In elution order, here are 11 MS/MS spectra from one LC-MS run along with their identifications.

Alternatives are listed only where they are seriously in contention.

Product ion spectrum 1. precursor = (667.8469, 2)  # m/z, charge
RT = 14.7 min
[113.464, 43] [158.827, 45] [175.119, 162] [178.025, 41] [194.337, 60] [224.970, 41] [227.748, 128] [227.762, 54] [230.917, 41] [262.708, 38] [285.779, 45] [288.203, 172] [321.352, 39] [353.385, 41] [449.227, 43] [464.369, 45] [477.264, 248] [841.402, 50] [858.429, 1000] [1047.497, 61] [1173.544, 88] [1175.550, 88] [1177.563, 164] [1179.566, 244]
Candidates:
1) [TMTpro]-GDPNTEEIR (good, 90%)
PTMs: a TMTpro tag on the N-terminus
Monoisotopic mass: 1333.6798 Da
Backbone bonds with an ion: 3 of 8
Protein match: Alpha-taxilin (TXLNA, P40222)
Protein positions: 138-146
Ion assignments:
[113.464, 43][n/a] [158.827, 45][n/a] [175.119, 162][y1] [178.025, 41][n/a] [194.337, 60][n/a] [224.970, 41][n/a] [227.748, 128][n/a] [227.762, 54][n/a] [230.917, 41][n/a] [262.708, 38][n/a] [285.779, 45][n/a] [288.203, 172][y2] [321.352, 39][n/a] [353.385, 41][n/a] [449.227, 43][n/a] [464.369, 45][n/a] [477.264, 248][b2] [841.402, 50][y7-NH3] [858.429, 1000][y7] [1047.497, 61][b7] [1173.544, 88][n/a] [1175.550, 88][n/a] [1177.563, 164][n/a] [1179.566, 244][n/a]

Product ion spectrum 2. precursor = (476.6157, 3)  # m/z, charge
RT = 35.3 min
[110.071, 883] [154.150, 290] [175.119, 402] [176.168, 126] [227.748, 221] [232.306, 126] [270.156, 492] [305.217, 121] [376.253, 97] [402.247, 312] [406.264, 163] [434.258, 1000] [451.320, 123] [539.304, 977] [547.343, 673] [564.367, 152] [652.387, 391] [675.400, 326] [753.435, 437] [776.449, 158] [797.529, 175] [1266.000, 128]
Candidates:
1) [TMTpro]-ELQTLHNLR (firm, 99%)
PTMs: a TMTpro tag on the N-terminus
Monoisotopic mass: 1426.8217 Da
Backbone bonds with an ion: 7 of 8
Ion assignments:
[110.071, 883][Imm-H] [154.150, 290][n/a] [175.119, 402][y1] [176.168, 126][n/a] [227.748, 221][n/a] [232.306, 126][n/a] [270.156, 492][y4++] [305.217, 121][intact tag] [376.253, 97][n/a] [402.247, 312][y3] [406.264, 163][a1] [434.258, 1000][b1] [451.320, 123][n/a] [539.304, 977][y4] [547.343, 673][b2] [564.367, 152][n/a] [652.387, 391][y5] [675.400, 326][b3] [753.435, 437][y6] [776.449, 158][b4] [797.529, 175][n/a] [1266.000, 128][n/a]

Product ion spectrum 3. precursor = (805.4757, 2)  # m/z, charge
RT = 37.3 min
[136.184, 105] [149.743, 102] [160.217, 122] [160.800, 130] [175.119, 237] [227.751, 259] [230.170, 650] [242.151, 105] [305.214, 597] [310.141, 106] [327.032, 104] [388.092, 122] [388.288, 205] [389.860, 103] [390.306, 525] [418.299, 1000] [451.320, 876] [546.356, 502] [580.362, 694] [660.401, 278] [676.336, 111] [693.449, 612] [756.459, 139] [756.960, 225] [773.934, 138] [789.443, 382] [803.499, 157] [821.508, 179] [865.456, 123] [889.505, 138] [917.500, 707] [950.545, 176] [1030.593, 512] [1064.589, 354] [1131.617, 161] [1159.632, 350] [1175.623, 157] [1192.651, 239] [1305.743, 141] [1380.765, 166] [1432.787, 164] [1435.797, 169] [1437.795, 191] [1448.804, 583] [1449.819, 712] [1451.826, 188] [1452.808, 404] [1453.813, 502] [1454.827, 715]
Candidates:
1) [TMTpro]-IQNEQLEK[TMTpro] (firm, 99%)
PTMs: a TMTpro tag on the N-terminus and a TMTpro tag on K8
Monoisotopic mass: 1608.9332 Da
Backbone bonds with an ion: 7 of 7
Protein match: Nucleoprotein TPR (TPR, P12270)
Protein positions: 692-699
Ion assignments:
[136.184, 105][n/a] [149.743, 102][n/a] [160.217, 122][n/a] [160.800, 130][n/a] [175.119, 237][n/a] [227.751, 259][n/a] [230.170, 650][n/a] [242.151, 105][int QL] [305.214, 597][intact tag] [310.141, 106][n/a] [327.032, 104][n/a] [388.092, 122][n/a] [388.288, 205][n/a] [389.860, 103][n/a] [390.306, 525][a1] [418.299, 1000][b1] [451.320, 876][y1] [546.356, 502][b2] [580.362, 694][y2] [660.401, 278][b3] [676.336, 111][n/a] [693.449, 612][y3] [756.459, 139][n/a] [756.960, 225][n/a] [773.934, 138][n/a] [789.443, 382][b4] [803.499, 157][y4-H2O] [821.508, 179][y4] [865.456, 123][n/a] [889.505, 138][a5] [917.500, 707][b5] [950.545, 176][y5] [1030.593, 512][b6] [1064.589, 354][y6] [1131.617, 161][n/a] [1159.632, 350][b7] [1175.623, 157][y7-NH3] [1192.651, 239][y7] [1305.743, 141][n/a] [1380.765, 166][n/a] [1432.787, 164][n/a] [1435.797, 169][n/a] [1437.795, 191][n/a] [1448.804, 583][n/a] [1449.819, 712][n/a] [1451.826, 188][n/a] [1452.808, 404][n/a] [1453.813, 502][n/a] [1454.827, 715][n/a]

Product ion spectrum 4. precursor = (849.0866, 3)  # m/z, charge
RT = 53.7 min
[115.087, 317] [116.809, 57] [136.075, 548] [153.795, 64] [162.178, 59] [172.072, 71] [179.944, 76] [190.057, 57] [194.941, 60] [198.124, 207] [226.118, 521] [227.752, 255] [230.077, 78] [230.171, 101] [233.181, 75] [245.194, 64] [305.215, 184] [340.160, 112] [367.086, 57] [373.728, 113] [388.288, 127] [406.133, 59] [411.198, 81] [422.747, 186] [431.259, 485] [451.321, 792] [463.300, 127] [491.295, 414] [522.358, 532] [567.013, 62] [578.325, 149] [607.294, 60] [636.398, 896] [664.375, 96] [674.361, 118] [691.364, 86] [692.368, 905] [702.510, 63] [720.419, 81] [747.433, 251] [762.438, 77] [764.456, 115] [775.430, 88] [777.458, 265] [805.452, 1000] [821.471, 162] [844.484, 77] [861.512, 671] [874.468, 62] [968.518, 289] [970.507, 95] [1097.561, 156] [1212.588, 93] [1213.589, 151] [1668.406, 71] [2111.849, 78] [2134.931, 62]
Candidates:
1) [TMTpro]-WSNIYEDNGDDAPQNAK[TMTpro] (firm, 99%)
PTMs: a TMTpro tag on the N-terminus and a TMTpro tag on K17
Monoisotopic mass: 2544.2378 Da
Backbone bonds with an ion: 12 of 16
Protein match: UPF0690 protein C1orf52 (C1orf52, Q8N6N3)
Protein positions: 128-144
Ion assignments:
[115.087, 317][n/a] [116.809, 57][n/a] [136.075, 548][Imm-Y] [153.795, 64][n/a] [162.178, 59][n/a] [172.072, 71][int NG] [179.944, 76][n/a] [190.057, 57][n/a] [194.941, 60][n/a] [198.124, 207][int PQ-CO] [226.118, 521][int PQ] [227.752, 255][n/a] [230.077, 78][int DN] [230.171, 101][n/a] [233.181, 75][n/a] [245.194, 64][n/a] [305.215, 184][intact tag] [340.160, 112][int PQN] [367.086, 57][n/a] [373.728, 113][n/a] [388.288, 127][n/a] [406.133, 59][n/a] [411.198, 81][int APQN] [422.747, 186][y5-NH3++] [431.259, 485][y5++] [451.321, 792][y1] [463.300, 127][a1] [491.295, 414][b1] [522.358, 532][y2] [567.013, 62][n/a] [578.325, 149][b2] [607.294, 60][n/a] [636.398, 896][y3] [664.375, 96][a3] [674.361, 118][b3-H2O] [691.364, 86][n/a] [692.368, 905][b3] [702.510, 63][n/a] [720.419, 81][n/a] [747.433, 251][y4-NH3] [762.438, 77][n/a] [764.456, 115][y4] [775.430, 88][n/a] [777.458, 265][a4] [805.452, 1000][b4] [821.471, 162][n/a] [844.484, 77][y5-NH3] [861.512, 671][y5] [874.468, 62][n/a] [968.518, 289][b5] [970.507, 95][n/a] [1097.561, 156][b6] [1212.588, 93][b7] [1213.589, 151][n/a] [1668.406, 71][n/a] [2111.849, 78][n/a] [2134.931, 62][n/a]

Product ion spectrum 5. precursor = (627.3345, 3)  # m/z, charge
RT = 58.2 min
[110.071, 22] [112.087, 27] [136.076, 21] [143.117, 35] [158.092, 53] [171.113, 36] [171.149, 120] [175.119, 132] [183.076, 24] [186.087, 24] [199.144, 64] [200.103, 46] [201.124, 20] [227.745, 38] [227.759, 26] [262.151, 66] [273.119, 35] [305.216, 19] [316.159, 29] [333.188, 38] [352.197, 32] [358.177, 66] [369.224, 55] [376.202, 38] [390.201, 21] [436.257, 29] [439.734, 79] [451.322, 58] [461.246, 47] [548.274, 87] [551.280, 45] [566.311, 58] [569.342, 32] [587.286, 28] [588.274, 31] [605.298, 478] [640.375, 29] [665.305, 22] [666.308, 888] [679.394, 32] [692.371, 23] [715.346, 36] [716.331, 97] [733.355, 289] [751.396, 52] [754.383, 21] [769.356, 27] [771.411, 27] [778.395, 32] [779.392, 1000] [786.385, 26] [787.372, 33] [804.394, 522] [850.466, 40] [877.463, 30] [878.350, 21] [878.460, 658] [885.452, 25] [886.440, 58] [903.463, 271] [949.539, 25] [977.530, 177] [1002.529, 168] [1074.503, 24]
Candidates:
1) [TMTpro]-MDDIVVVAQGSQASR (firm, 99%)
PTMs: a TMTpro tag on the N-terminus
Monoisotopic mass: 1878.9794 Da
Backbone bonds with an ion: 14 of 14
Protein match: BLOC-1-related complex subunit 5 (BORCS5, Q969J3)
Protein positions: 31-45
Ion assignments:
[110.071, 22][n/a] [112.087, 27][Imm-R-NH3] [136.076, 21][n/a] [143.117, 35][int VA-CO] [158.092, 53][y1-NH3] [171.113, 36][int VA] [171.149, 120][int VV-CO] [175.119, 132][y1] [183.076, 24][n/a] [186.087, 24][int QG] [199.144, 64][int VV] [200.103, 46][int AQ] [201.124, 20][n/a] [227.745, 38][n/a] [227.759, 26][n/a] [262.151, 66][y2] [273.119, 35][int QGS] [305.216, 19][intact tag] [316.159, 29][y3-NH3] [333.188, 38][y3] [352.197, 32][n/a] [358.177, 66][y7-H2O++] [369.224, 55][n/a] [376.202, 38][n/a] [390.201, 21][n/a] [436.257, 29][b1] [439.734, 79][n/a] [451.322, 58][n/a] [461.246, 47][y4] [548.274, 87][y5] [551.280, 45][b2] [566.311, 58][n/a] [569.342, 32][n/a] [587.286, 28][y6-H2O] [588.274, 31][y6-NH3] [605.298, 478][y6] [640.375, 29][n/a] [665.305, 22][n/a] [666.308, 888][b3] [679.394, 32][n/a] [692.371, 23][n/a] [715.346, 36][y7-H2O] [716.331, 97][y7-NH3] [733.355, 289][y7] [751.396, 52][a4] [754.383, 21][n/a] [769.356, 27][n/a] [771.411, 27][n/a] [778.395, 32][n/a] [779.392, 1000][b4] [786.385, 26][y8-H2O] [787.372, 33][y8-NH3] [804.394, 522][y8] [850.466, 40][a5] [877.463, 30][n/a] [878.350, 21][n/a] [878.460, 658][b5] [885.452, 25][y9-H2O] [886.440, 58][y9-NH3] [903.463, 271][y9] [949.539, 25][a6] [977.530, 177][b6] [1002.529, 168][y10] [1074.503, 24][n/a]

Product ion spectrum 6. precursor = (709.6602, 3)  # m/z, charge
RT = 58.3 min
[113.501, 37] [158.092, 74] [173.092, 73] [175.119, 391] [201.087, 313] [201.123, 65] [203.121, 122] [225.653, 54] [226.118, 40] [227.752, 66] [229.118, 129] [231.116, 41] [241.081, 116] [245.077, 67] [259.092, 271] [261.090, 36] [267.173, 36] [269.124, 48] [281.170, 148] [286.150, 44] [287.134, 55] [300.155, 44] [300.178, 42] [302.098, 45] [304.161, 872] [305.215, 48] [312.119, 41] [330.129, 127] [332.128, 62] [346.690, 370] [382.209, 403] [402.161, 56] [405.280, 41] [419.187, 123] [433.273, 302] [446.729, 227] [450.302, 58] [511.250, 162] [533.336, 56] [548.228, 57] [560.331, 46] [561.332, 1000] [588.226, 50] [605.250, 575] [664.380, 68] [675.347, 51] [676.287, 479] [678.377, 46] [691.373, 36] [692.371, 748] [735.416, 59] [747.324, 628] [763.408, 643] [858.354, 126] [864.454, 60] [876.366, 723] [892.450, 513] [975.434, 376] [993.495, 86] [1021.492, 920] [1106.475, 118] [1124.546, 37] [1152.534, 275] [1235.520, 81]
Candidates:
1) [TMTpro]-QQMAEEMVEAAGEDER (firm, 99%)
PTMs: a TMTpro tag on the N-terminus
Monoisotopic mass: 2125.9581 Da
Backbone bonds with an ion: 15 of 15
Protein match: Splicing factor 3B subunit 3 (SF3B3, Q15393)
Protein positions: 817-832
Ion assignments:
[113.501, 37][n/a] [158.092, 74][y1-NH3] [173.092, 73][int AE-CO] [175.119, 391][y1] [201.087, 313][int AE] [201.123, 65][int VE-CO] [203.121, 122][int MV-CO] [225.653, 54][n/a] [226.118, 40][n/a] [227.752, 66][n/a] [229.118, 129][int VE] [231.116, 41][int MV] [241.081, 116][int EE-H2O] [245.077, 67][int ED] [259.092, 271][int EE] [261.090, 36][int EM] [267.173, 36][n/a] [269.124, 48][n/a] [281.170, 148][n/a] [286.150, 44][y2-H2O] [287.134, 55][y2-NH3] [300.155, 44][int VEA] [300.178, 42][n/a] [302.098, 45][int GED] [304.161, 872][y2] [305.215, 48][intact tag] [312.119, 41][int AEE-H2O] [330.129, 127][int AEE] [332.128, 62][int MAE] [346.690, 370][n/a] [382.209, 403][n/a] [402.161, 56][y3-NH3] [405.280, 41][a1] [419.187, 123][y3] [433.273, 302][b1] [446.729, 227][n/a] [450.302, 58][n/a] [511.250, 162][n/a] [533.336, 56][a2] [548.228, 57][y4] [560.331, 46][n/a] [561.332, 1000][b2] [588.226, 50][y5-NH3] [605.250, 575][y5] [664.380, 68][a3] [675.347, 51][b3-NH3] [676.287, 479][y6] [678.377, 46][n/a] [691.373, 36][n/a] [692.371, 748][b3] [735.416, 59][a4] [747.324, 628][y7] [763.408, 643][b4] [858.354, 126][y8-H2O] [864.454, 60][a5] [876.366, 723][y8] [892.450, 513][b5] [975.434, 376][y9] [993.495, 86][a6] [1021.492, 920][b6] [1106.475, 118][y10] [1124.546, 37][n/a] [1152.534, 275][b7] [1235.520, 81][y11]

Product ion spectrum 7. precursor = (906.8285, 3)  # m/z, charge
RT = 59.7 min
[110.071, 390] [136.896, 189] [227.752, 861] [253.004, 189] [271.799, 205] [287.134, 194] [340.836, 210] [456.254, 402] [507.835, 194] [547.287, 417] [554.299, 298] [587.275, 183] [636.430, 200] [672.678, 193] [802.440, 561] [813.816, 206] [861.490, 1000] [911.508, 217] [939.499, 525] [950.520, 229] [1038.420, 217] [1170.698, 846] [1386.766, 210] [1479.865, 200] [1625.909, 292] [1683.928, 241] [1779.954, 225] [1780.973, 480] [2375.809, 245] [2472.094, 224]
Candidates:
1) [TMTpro]-GPSAAGGHPGPAASEPVLPPLPGPQR (good, 90%)
PTMs: a TMTpro tag on the N-terminus
Monoisotopic mass: 2717.4574 Da
Backbone bonds with an ion: 7 of 25
Protein match: PIDD1 alternative open reading frame protein (PIDD1, C0HMD6)
Protein positions: 84-109
Ion assignments:
[110.071, 390][Imm-H] [136.896, 189][n/a] [227.752, 861][n/a] [253.004, 189][n/a] [271.799, 205][n/a] [287.134, 194][int SAAG] [340.836, 210][n/a] [456.254, 402][n/a] [507.835, 194][n/a] [547.287, 417][b10++] [554.299, 298][y5] [587.275, 183][n/a] [636.430, 200][n/a] [672.678, 193][n/a] [802.440, 561][b7] [813.816, 206][n/a] [861.490, 1000][y8] [911.508, 217][n/a] [939.499, 525][b8] [950.520, 229][y19-NH3++] [1038.420, 217][n/a] [1170.698, 846][y11] [1386.766, 210][y13] [1479.865, 200][n/a] [1625.909, 292][y16] [1683.928, 241][n/a] [1779.954, 225][y18] [1780.973, 480][n/a] [2375.809, 245][n/a] [2472.094, 224][n/a]

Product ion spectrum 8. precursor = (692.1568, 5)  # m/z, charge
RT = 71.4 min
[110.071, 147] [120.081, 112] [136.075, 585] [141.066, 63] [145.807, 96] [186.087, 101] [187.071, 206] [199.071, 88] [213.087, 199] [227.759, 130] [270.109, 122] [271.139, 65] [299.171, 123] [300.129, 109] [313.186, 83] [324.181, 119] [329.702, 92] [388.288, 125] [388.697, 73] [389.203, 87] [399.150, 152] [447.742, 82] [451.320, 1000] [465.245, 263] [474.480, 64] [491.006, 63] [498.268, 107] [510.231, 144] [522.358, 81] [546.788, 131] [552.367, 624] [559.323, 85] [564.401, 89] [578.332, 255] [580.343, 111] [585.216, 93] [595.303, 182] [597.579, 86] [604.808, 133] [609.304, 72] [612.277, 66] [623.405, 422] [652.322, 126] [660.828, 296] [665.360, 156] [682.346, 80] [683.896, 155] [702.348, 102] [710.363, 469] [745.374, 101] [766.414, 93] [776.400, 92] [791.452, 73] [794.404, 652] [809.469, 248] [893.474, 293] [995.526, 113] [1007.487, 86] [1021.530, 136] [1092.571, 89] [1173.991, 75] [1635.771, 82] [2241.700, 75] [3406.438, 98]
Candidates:
1) [TMTpro]-C[Carbamidomethyl]ISEVQANNVVLGQYVGNPDGEGEATK[TMTpro] (good, 90%)
PTMs: a TMTpro tag on the N-terminus, carbamidomethylation on C1 and a TMTpro tag on K27
Monoisotopic mass: 3455.7488 Da
Backbone bonds with an ion: 12 of 26
Protein match: Glucose-6-phosphate 1-dehydrogenase (G6PD, P11413)
Protein positions: 294-320
Ion assignments:
[110.071, 147][n/a] [120.081, 112][n/a] [136.075, 585][Imm-Y] [141.066, 63][n/a] [145.807, 96][n/a] [186.087, 101][int AN] [187.071, 206][int GE] [199.071, 88][n/a] [213.087, 199][int PD] [227.759, 130][n/a] [270.109, 122][int PDG] [271.139, 65][int VGN] [299.171, 123][int VQA] [300.129, 109][int ANN] [313.186, 83][int NVV] [324.181, 119][n/a] [329.702, 92][n/a] [388.288, 125][n/a] [388.697, 73][n/a] [389.203, 87][n/a] [399.150, 152][int PDGE] [447.742, 82][n/a] [451.320, 1000][y1] [465.245, 263][b1] [474.480, 64][n/a] [491.006, 63][n/a] [498.268, 107][y7++] [510.231, 144][n/a] [522.358, 81][n/a] [546.788, 131][n/a] [552.367, 624][y2] [559.323, 85][n/a] [564.401, 89][n/a] [578.332, 255][b2] [580.343, 111][n/a] [585.216, 93][int PDGEGE] [595.303, 182][y9-H2O++] [597.579, 86][n/a] [604.808, 133][n/a] [609.304, 72][n/a] [612.277, 66][n/a] [623.405, 422][y3] [652.322, 126][y10-H2O++] [660.828, 296][n/a] [665.360, 156][b3] [682.346, 80][n/a] [683.896, 155][n/a] [702.348, 102][n/a] [710.363, 469][n/a] [745.374, 101][n/a] [766.414, 93][a4] [776.400, 92][b4-H2O] [791.452, 73][y5-H2O] [794.404, 652][b4] [809.469, 248][y5] [893.474, 293][b5] [995.526, 113][y7] [1007.487, 86][n/a] [1021.530, 136][b6] [1092.571, 89][b7] [1173.991, 75][n/a] [1635.771, 82][n/a] [2241.700, 75][n/a] [3406.438, 98][n/a]

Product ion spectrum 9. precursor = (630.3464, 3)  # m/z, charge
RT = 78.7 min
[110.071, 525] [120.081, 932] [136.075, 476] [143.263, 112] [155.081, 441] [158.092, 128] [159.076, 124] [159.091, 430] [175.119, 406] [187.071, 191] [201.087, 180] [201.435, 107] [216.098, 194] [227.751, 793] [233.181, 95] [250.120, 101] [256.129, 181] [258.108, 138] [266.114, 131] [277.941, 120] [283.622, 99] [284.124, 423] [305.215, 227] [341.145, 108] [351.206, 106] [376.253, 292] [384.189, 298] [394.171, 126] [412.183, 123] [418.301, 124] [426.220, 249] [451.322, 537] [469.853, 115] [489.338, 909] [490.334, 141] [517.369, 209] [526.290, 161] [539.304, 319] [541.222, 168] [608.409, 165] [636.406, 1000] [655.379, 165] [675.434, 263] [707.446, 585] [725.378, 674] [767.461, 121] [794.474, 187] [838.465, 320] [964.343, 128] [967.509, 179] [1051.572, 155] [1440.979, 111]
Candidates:
1) [TMTpro]-ALFASQELWLNHR (good, 90%)
PTMs: a TMTpro tag on the N-terminus
Monoisotopic mass: 1888.0280 Da
Backbone bonds with an ion: 11 of 12
Protein match: Zinc finger protein 574 (ZNF574, Q6ZN55)
Protein positions: 133-145
Ion assignments:
[110.071, 525][Imm-H] [120.081, 932][Imm-F] [136.075, 476][n/a] [143.263, 112][n/a] [155.081, 441][n/a] [158.092, 128][y1-NH3] [159.076, 124][int AS] [159.091, 430][Imm-W] [175.119, 406][y1] [187.071, 191][n/a] [201.087, 180][n/a] [201.435, 107][n/a] [216.098, 194][int SQ] [227.751, 793][n/a] [233.181, 95][n/a] [250.120, 101][n/a] [256.129, 181][n/a] [258.108, 138][int QE] [266.114, 131][n/a] [277.941, 120][n/a] [283.622, 99][n/a] [284.124, 423][n/a] [305.215, 227][intact tag] [341.145, 108][n/a] [351.206, 106][n/a] [376.253, 292][b1] [384.189, 298][n/a] [394.171, 126][n/a] [412.183, 123][n/a] [418.301, 124][n/a] [426.220, 249][y3] [451.322, 537][n/a] [469.853, 115][n/a] [489.338, 909][b2] [490.334, 141][n/a] [517.369, 209][n/a] [526.290, 161][n/a] [539.304, 319][y4] [541.222, 168][n/a] [608.409, 165][a3] [636.406, 1000][b3] [655.379, 165][n/a] [675.434, 263][n/a] [707.446, 585][b4] [725.378, 674][y5] [767.461, 121][n/a] [794.474, 187][b5] [838.465, 320][y6] [964.343, 128][n/a] [967.509, 179][y7] [1051.572, 155][b7] [1440.979, 111][n/a]

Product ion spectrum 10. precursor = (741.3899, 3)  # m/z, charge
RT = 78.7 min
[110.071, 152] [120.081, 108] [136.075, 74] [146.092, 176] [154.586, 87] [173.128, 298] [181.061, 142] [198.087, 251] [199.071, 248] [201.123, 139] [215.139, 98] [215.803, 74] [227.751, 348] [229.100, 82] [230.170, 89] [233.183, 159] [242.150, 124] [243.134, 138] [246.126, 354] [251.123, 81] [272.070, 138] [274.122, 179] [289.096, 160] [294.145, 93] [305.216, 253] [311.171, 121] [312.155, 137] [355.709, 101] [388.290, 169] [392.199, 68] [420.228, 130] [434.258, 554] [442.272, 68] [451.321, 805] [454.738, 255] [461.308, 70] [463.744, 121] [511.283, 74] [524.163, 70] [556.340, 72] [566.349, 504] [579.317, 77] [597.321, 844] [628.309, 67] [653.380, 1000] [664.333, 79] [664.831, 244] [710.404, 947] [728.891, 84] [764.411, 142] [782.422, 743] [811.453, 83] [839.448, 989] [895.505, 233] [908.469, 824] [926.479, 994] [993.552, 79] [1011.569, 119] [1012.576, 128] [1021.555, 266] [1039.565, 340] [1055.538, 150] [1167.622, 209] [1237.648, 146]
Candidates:
1) [TMTpro]-EYLESLQC[Carbamidomethyl]LESDK[TMTpro] (firm, 99%)
PTMs: a TMTpro tag on the N-terminus, carbamidomethylation on C8 and a TMTpro tag on K13
Monoisotopic mass: 2221.1433 Da
Backbone bonds with an ion: 12 of 12
Ion assignments:
[110.071, 152][n/a] [120.081, 108][n/a] [136.075, 74][Imm-Y] [146.092, 176][n/a] [154.586, 87][n/a] [173.128, 298][int SL-CO] [181.061, 142][n/a] [198.087, 251][n/a] [199.071, 248][n/a] [201.123, 139][int SL] [215.139, 98][int LE-CO] [215.803, 74][n/a] [227.751, 348][n/a] [229.100, 82][n/a] [230.170, 89][n/a] [233.183, 159][n/a] [242.150, 124][int LQ] [243.134, 138][int LE] [246.126, 354][int C[Carbamidomethyl]L-CO] [251.123, 81][n/a] [272.070, 138][n/a] [274.122, 179][int C[Carbamidomethyl]L] [289.096, 160][int QC[Carbamidomethyl]] [294.145, 93][n/a] [305.216, 253][intact tag] [311.171, 121][n/a] [312.155, 137][n/a] [355.709, 101][n/a] [388.290, 169][n/a] [392.199, 68][n/a] [420.228, 130][n/a] [434.258, 554][b1] [442.272, 68][n/a] [451.321, 805][y1] [454.738, 255][n/a] [461.308, 70][n/a] [463.744, 121][n/a] [511.283, 74][n/a] [524.163, 70][n/a] [556.340, 72][n/a] [566.349, 504][y2] [579.317, 77][n/a] [597.321, 844][b2] [628.309, 67][n/a] [653.380, 1000][y3] [664.333, 79][n/a] [664.831, 244][n/a] [710.404, 947][b3] [728.891, 84][n/a] [764.411, 142][y4-H2O] [782.422, 743][y4] [811.453, 83][a4] [839.448, 989][b4] [895.505, 233][y5] [908.469, 824][b5-H2O] [926.479, 994][b5] [993.552, 79][n/a] [1011.569, 119][a6] [1012.576, 128][a6 isotope] [1021.555, 266][b6-H2O] [1039.565, 340][b6] [1055.538, 150][y6] [1167.622, 209][b7] [1237.648, 146][n/a]

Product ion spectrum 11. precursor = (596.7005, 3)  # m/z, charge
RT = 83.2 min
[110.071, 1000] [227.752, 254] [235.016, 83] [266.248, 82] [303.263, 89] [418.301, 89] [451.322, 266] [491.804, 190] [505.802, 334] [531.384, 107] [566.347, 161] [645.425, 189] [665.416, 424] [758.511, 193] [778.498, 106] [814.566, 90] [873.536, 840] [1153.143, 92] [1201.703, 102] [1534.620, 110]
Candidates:
1) [TMTpro]-LLGGLDHIVDK[TMTpro] (firm, 99%)
PTMs: a TMTpro tag on the N-terminus and a TMTpro tag on K11
Monoisotopic mass: 1787.0802 Da
Backbone bonds with an ion: 9 of 10
Protein match: Wings apart-like protein homolog (WAPL, Q7Z5K2)
Protein positions: 817-827
Ion assignments:
[110.071, 1000][Imm-H] [227.752, 254][n/a] [235.016, 83][n/a] [266.248, 82][n/a] [303.263, 89][n/a] [418.301, 89][b1] [451.322, 266][y1] [491.804, 190][n/a] [505.802, 334][b7++] [531.384, 107][b2] [566.347, 161][y2] [645.425, 189][b4] [665.416, 424][y3] [758.511, 193][b5] [778.498, 106][y4] [814.566, 90][n/a] [873.536, 840][b6] [1153.143, 92][n/a] [1201.703, 102][n/a] [1534.620, 110][n/a]

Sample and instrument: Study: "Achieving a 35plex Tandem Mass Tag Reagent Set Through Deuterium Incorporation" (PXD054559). The material is from Homo sapiens. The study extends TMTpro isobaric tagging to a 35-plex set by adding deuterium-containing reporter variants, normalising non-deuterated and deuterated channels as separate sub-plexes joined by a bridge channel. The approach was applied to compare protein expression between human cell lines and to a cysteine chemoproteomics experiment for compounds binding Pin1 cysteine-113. Recorded for this sample: material: cells. Proteolysis was carried out with trypsin. Fragmentation technique: HCD.